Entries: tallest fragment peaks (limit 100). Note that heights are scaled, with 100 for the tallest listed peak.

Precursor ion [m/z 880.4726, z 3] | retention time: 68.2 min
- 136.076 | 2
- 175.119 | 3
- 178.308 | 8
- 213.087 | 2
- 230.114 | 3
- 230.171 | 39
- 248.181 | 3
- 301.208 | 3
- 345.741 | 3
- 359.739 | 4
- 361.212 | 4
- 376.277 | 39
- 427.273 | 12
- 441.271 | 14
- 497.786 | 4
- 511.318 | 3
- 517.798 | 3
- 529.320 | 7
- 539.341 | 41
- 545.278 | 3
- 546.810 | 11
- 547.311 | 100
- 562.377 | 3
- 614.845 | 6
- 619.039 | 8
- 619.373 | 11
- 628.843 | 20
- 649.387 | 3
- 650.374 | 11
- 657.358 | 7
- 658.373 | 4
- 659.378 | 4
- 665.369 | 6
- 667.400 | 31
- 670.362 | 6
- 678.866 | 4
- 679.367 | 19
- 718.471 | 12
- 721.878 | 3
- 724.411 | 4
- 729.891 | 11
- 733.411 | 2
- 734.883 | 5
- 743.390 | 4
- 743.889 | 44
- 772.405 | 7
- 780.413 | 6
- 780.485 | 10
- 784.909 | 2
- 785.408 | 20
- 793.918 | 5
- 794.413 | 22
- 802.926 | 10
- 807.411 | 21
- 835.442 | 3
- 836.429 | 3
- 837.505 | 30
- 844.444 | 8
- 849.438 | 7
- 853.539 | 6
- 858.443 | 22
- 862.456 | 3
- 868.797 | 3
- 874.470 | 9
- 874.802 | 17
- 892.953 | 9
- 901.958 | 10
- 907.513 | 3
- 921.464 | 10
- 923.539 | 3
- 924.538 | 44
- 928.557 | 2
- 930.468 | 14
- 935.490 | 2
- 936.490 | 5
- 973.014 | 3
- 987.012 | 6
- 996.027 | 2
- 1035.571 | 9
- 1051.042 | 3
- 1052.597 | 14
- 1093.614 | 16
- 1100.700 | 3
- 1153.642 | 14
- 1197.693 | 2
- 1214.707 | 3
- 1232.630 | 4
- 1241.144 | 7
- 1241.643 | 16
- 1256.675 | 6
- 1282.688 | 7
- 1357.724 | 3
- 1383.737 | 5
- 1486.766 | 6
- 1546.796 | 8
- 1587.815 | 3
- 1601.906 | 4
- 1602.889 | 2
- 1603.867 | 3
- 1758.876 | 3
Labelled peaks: 376.28 is y1; 539.34 is y2; 667.40 is y3; 780.49 is y4; 837.51 is y5; 924.54 is y6; 1052.60 is y7; 1153.64 is y8; 1282.69 is y9; 1383.74 is y10; 1546.80 is y11; 1758.88 is y13; 361.21 is b1; 718.47 is b2; 359.74 is b2++; 441.27 is b3++; 1093.61 is b5; 547.31 is b5++; 1256.68 is b6; 628.84 is b6++; 1357.72 is b7; 679.37 is b7++; 1486.77 is b8; 743.89 is b8++; 1587.82 is b9; 794.41 is b9++; 858.44 is b10++; 901.96 is b11++; 930.47 is b12++; 987.01 is b13++; 1051.04 is b14++; 649.39 is y3-H2O; 650.37 is y3-NH3; 907.51 is y6-NH3; 1035.57 is y7-NH3; 517.80 is y7-H2O++; 670.36 is b7-H2O++; 734.88 is b8-H2O++; 785.41 is b9-H2O++; 849.44 is b10-H2O++; 892.95 is b11-H2O++; 921.46 is b12-H2O++; 853.54 is a3; 874.47 is prec-H2O+++; 874.80 is prec-NH3+++; 213.09 is internal-PD; 230.11 is internal-TQ; 733.41 is internal-K[TMT6plex]YPD; 136.08 is imm(Y); 230.17 is cleaved tag
Likeliest peptide: [TMT6plex]-MK[TMT6plex]YPDYTETQSGLQYK[TMT6plex]
Conf.: 99%
Mods: a TMT 6/10/11-plex tag on the N-terminus, a TMT 6/10/11-plex tag on K2 and a TMT 6/10/11-plex tag on K16
Formula: C111[13C]12H190N23[15N]3O35S
Calculated mass: 2638.3921 Da
Precursor error: +1.5 ppm
Matched intensity: 74%
Backbone bonds with an ion: 14 of 15
Stretches of unproven order: P4-D5

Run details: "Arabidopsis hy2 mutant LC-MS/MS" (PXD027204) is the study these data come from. The sample derives from Arabidopsis thaliana. Digestion was done with trypsin. Tandem mass spectra were obtained on Orbitrap Fusion Lumos by means of HCD fragmentation.